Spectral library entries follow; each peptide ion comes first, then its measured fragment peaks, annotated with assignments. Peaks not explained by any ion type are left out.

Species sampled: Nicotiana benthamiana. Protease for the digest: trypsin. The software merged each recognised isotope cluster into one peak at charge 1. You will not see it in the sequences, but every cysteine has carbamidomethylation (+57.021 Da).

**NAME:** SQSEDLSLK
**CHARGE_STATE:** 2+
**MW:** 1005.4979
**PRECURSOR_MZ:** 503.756
moz:101.071, h:36, id:imm(Q)
moz:102.055, h:53, id:imm(E)
moz:129.102, h:166, id:y1-H2O
moz:130.086, h:80, id:y1-NH3
moz:147.113, h:155, id:y1
moz:173.128, h:88, id:int(LS-CO)
moz:188.103, h:44, id:a2
moz:198.087, h:34, id:b2-H2O
moz:199.071, h:157, id:b2-NH3
moz:201.123, h:118, id:int(LS)
moz:216.098, h:362, id:b2
moz:260.197, h:77, id:y2
moz:332.108, h:48, id:int(SED)
moz:347.229, h:139, id:y3
moz:460.313, h:90, id:y4
moz:575.338, h:41, id:y5
moz:704.377, h:174, id:y6
moz:773.405, h:62, id:y7-H2O
moz:791.414, h:999, id:y7
moz:901.457, h:82, id:y8-H2O
moz:902.444, h:225, id:y8-NH3
Confidence: 99%

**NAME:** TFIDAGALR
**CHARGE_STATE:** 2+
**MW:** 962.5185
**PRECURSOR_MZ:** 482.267
moz:120.081, h:153, id:imm(F)
moz:175.119, h:94, id:y1
moz:201.123, h:34, id:int(ID-CO)
moz:221.128, h:999, id:a2
moz:229.118, h:30, id:int(ID)
moz:249.123, h:380, id:b2
moz:288.202, h:19, id:y2
moz:315.130, h:19, id:int(DAGA)
moz:416.261, h:114, id:y4
moz:487.298, h:426, id:y5
moz:602.325, h:702, id:y6
moz:715.409, h:895, id:y7
moz:862.477, h:43, id:y8
Confidence: 99%

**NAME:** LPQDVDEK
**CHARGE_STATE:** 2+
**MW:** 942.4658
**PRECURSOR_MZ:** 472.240
moz:101.071, h:163, id:imm(Q)
moz:102.055, h:32, id:imm(E)
moz:129.102, h:139, id:y1-H2O
moz:130.086, h:42, id:y1-NH3
moz:147.113, h:151, id:y1
moz:183.149, h:75, id:a2
moz:211.144, h:29, id:b2
moz:258.145, h:116, id:y2-H2O
moz:276.155, h:153, id:y2
moz:341.145, h:22, id:int(PQD)
moz:555.240, h:122, id:int(PQDVD)
moz:605.277, h:62, id:y5
moz:668.324, h:85, id:b6
moz:716.312, h:40, id:y6-NH3
moz:733.335, h:135, id:y6
moz:813.360, h:30, id:y7-NH3
moz:830.388, h:999, id:y7
Confidence: 99%